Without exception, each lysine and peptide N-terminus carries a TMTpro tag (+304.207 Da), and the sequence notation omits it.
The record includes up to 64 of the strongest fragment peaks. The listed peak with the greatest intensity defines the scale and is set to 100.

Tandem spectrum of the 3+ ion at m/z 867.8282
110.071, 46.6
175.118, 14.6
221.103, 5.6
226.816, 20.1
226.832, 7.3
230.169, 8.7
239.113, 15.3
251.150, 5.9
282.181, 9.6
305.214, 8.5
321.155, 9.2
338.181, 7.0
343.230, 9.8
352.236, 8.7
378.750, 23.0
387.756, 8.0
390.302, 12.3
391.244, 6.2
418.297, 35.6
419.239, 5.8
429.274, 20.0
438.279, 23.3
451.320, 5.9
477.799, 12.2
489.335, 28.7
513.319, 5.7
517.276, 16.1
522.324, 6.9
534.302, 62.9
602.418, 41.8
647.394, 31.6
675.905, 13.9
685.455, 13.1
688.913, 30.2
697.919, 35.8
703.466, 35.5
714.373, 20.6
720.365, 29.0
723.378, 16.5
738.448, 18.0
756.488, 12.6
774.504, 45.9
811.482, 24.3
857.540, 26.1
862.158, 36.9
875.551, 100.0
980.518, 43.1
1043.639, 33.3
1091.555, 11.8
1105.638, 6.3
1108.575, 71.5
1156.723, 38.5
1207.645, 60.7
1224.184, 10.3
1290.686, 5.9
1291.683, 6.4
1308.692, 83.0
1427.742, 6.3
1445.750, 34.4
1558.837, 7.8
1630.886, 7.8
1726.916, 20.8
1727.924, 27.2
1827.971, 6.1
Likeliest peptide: IALTATPALHTVQIFGEPVYR (confident, 99%)
Modified residues: only the fixed ones; Monoisotopic mass: 2600.4651 Da; Share of listed intensity explained: 86%; Bonds covered: 16 of 20; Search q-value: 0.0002; Order not fixed by the main ion series: P7-A8, I14-F15, G16-E17, P18-V19
Explained peaks:
m/z 110.07: imm. H
m/z 175.12: y1
m/z 221.10: internal-HT-18
m/z 239.11: internal-HT
m/z 251.15: internal-LH
m/z 282.18: internal-PAL
m/z 305.21: cleaved tag
m/z 321.16: y2-17
m/z 338.18: y2
m/z 390.30: a1
m/z 418.30: b1
m/z 419.24: y3-18
m/z 489.34: b2
m/z 517.28: y4-17
m/z 534.30: y4
m/z 602.42: b3
m/z 647.39: b10^2+
m/z 685.46: b4-18
m/z 688.91: b11-18^2+
m/z 697.92: b11^2+
m/z 703.47: b4
m/z 714.37: y12-18^2+
m/z 720.37: y6
m/z 723.38: y12^2+
m/z 738.45: b12-18^2+
m/z 756.49: b5-18
m/z 774.50: b5
m/z 811.48: b13^2+
m/z 857.54: b6-18
m/z 862.16: precursor-17^3+
m/z 875.55: b6
m/z 980.52: y8
m/z 1043.64: b8
m/z 1091.56: y9-17
m/z 1108.58: y9
m/z 1156.72: b9
m/z 1207.65: y10
m/z 1290.69: y11-18
m/z 1291.68: y11-18 isotope
m/z 1308.69: y11
m/z 1427.74: y12-18
m/z 1445.75: y12
m/z 1558.84: y13
m/z 1726.92: y15
m/z 1727.92: y15 isotope
m/z 1827.97: y16

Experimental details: The protein sample was treated with trypsin for digestion. Instrument = Orbitrap Fusion Lumos.